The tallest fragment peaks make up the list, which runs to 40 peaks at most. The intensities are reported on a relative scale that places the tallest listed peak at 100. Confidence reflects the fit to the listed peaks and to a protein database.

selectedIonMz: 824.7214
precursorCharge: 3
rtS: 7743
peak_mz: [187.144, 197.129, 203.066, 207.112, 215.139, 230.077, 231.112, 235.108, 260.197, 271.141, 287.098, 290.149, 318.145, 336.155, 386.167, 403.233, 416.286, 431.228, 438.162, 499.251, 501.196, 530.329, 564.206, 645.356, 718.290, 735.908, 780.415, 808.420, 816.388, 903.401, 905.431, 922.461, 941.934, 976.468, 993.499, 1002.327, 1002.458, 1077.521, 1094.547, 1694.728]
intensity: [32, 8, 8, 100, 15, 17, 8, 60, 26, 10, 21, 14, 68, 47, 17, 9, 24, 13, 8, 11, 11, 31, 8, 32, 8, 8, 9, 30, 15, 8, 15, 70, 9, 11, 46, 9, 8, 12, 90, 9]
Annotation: a2 at 207.11; y10 at 1094.55; y8 at 922.46; b3-H2O at 318.15; b2 at 235.11; b3 at 336.16; y9 at 993.50; internal TI-CO at 187.14; y6 at 645.36; y5 at 530.33; y7 at 808.42; y2 at 260.20; y4 at 416.29; internal GDN at 287.10; internal GDNV at 386.17; internal DN at 230.08; b8-H2O at 816.39; internal TI at 215.14; y8-NH3 at 905.43; b4-H2O at 431.23; y10-NH3 at 1077.52; y9-NH3 at 976.47; internal NGV at 271.14; internal DS at 203.07; internal TI-H2O at 197.13
Rank 1: SFTIGDNVDSDNITANYDNGVLK
Confidence: 0.90
PTMs: none; Precursor error: -1.2 ppm; Matched intensity: 86%; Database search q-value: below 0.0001; Protein's organism: Chlorobaculum tepidum; Observed mass: 2471.142 Da; Residues the ladder does not order: S1-F2, I4-I13, G20-V21, L22-K23

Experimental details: The analysed material came from Chlorobaculum tepidum TLS. Digest: trypsin. The experiment used HCD for fragmentation.